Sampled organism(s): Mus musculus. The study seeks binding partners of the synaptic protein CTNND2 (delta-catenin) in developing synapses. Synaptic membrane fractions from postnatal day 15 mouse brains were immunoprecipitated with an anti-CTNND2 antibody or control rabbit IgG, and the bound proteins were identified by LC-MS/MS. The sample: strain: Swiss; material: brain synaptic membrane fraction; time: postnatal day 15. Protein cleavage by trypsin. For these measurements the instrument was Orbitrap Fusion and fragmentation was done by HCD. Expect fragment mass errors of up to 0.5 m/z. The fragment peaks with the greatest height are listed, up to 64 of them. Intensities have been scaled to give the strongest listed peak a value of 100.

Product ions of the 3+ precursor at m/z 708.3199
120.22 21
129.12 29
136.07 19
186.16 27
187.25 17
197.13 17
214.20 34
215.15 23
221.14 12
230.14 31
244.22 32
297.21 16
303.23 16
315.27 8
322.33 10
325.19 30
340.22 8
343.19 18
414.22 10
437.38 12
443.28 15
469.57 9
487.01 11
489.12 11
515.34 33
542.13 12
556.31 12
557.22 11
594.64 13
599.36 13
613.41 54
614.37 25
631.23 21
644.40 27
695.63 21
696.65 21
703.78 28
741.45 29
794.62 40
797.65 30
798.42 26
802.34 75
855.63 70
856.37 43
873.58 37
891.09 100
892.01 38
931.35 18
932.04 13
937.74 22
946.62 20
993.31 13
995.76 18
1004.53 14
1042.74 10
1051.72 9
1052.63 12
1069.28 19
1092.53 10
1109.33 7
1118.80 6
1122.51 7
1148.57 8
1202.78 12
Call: (ac)-ATQADLM(ox)ELDMAMEPDRK
Assignment confidence: about even, 50%
Other candidates: (ac)-ATQADLMELDMAM(ox)EPDRK, less likely, 30%; (ac)-ATQADLMELDM(ox)AMEPDRK, less likely, 20%
The site of the modification is ambiguous.
Source protein: Catenin beta-1 (Ctnnb1, Q02248) | Location: 2-19 | Organism: Mus musculus | Observed mass: 2121.938 Da
Annotation, taking the likeliest candidate:
303.23	y2
515.34	y4
644.40	y5
1092.53	y9
741.45	y12++
855.63	y14++
891.09	y15++
343.19	b3
414.22	b4
129.12	y1-H2O
197.13	b2-H2O
325.19	b3-H2O
315.27	a3